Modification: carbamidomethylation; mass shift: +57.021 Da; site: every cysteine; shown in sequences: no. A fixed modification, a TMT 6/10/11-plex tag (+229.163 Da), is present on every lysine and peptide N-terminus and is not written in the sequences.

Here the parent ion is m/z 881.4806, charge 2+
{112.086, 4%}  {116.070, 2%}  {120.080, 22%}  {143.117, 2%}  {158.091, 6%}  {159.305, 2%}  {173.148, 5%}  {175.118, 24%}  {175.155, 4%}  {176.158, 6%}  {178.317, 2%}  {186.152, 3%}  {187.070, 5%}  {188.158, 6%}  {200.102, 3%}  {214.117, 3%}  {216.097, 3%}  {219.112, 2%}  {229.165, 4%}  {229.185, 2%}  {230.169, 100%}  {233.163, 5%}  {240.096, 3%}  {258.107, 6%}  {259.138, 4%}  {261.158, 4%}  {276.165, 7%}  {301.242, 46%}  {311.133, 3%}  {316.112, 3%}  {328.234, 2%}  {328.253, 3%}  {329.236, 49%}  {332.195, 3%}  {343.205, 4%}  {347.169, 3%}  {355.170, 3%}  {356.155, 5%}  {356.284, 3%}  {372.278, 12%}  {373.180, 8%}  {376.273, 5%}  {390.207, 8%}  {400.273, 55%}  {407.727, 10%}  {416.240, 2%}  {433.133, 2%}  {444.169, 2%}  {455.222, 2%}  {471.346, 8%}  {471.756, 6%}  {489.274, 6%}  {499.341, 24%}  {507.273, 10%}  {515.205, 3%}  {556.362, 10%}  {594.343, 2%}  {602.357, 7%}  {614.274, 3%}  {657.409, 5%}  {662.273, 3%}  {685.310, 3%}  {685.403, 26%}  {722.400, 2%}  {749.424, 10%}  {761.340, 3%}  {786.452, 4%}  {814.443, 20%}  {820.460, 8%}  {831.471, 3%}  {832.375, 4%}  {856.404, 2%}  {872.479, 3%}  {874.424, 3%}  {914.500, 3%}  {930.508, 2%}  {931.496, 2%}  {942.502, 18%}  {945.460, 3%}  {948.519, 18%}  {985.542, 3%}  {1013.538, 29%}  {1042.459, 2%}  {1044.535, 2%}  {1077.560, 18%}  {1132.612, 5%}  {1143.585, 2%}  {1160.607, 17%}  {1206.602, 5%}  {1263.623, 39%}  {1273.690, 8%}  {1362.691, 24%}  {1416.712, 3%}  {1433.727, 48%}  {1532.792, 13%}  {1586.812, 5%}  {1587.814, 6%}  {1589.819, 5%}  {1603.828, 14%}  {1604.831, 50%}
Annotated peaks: {"immonium R-NH3": 112.09, "immonium F": 120.08, "y1-NH3": 158.09, "y1": 175.12, "internal GE": 187.07, "internal QA": 200.10, "internal VN": 214.12, "internal NT": 216.10, "internal AF": 219.11, "tag ion": 230.17, "internal FL-CO": 233.16, "internal EQ-H2O": 240.10, "internal EQ": 258.11, "y2-NH3": 259.14, "internal FL": 261.16, "y2": 276.17, "a1": 301.24, "internal GEE": 316.11, "b1": 329.24, "internal AFL": 332.20, "internal QAF": 347.17, "a2": 372.28, "y3-NH3": 373.18, "y3": 390.21, "b2": 400.27, "internal GEEQ": 444.17, "a3": 471.35, "y4": 489.27, "b3": 499.34, "b4": 556.36, "y5": 602.36, "a5": 657.41, "b5": 685.40, "y6": 749.42, "a6": 786.45, "b6": 814.44, "y7": 820.46, "parent-H2O^2": 872.48, "y8-H2O": 930.51, "y8-NH3": 931.50, "b7": 942.50, "y8": 948.52, "a8": 985.54, "b8": 1013.54, "y9": 1077.56, "a9": 1132.61, "b9-NH3": 1143.59, "b9": 1160.61, "y10": 1206.60, "y11": 1263.62, "b10": 1273.69, "y12": 1362.69, "y13-NH3": 1416.71, "y13": 1433.73}
First choice: VAVGEEQAFLVNTR, probability 0.99
Modified residues: only the fixed ones
Precursor mass error: -8.9 ppm
Matched intensity: 76%
Cleavages seen: 13 of 13
Order not fixed by the main ion series: none

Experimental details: Digested with trypsin. Fragmentation was carried out by HCD.